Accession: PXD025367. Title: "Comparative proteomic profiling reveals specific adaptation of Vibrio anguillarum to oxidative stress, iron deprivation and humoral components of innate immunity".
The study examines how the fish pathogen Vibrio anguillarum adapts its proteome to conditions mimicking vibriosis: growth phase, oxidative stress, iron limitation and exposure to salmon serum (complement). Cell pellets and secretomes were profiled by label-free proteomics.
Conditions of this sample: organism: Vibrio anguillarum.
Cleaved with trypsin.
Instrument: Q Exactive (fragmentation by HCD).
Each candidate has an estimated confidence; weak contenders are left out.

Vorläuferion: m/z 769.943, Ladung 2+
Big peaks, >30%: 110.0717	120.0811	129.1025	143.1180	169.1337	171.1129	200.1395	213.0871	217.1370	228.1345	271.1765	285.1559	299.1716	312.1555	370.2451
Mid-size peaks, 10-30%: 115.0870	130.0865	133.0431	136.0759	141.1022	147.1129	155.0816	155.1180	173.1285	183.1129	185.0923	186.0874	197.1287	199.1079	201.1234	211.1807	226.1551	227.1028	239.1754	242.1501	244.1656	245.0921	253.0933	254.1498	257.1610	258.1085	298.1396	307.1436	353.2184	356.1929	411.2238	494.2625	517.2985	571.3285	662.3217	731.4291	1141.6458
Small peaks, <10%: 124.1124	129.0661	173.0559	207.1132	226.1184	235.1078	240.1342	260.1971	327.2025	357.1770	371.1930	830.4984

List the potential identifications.
VAGGLPDVVTIQELK
How sure: 0.99

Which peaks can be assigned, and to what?
| m/z | ion |
|---|---|
| 147.1129 | y1 |
| 260.1971 | y2 |
| 517.2985 | y4 |
| 731.4291 | y6 |
| 830.4984 | y7 |
| 1141.6458 | y10 |
| 571.3285 | y10^2 |
| 171.1129 | b2 |
| 228.1345 | b3 |
| 285.1559 | b4 |
| 129.1025 | y1-H2O |
| 130.0865 | y1-NH3 |
| 143.1180 | a2 |
| 200.1395 | a3 |
| 257.1610 | a4 |
| 186.0874 | int(AGG) |
| 299.1716 | int(AGGL) |
| 312.1555 | int(PDV) |
| 371.1930 | int(IQE) |
| 411.2238 | int(PDVV) |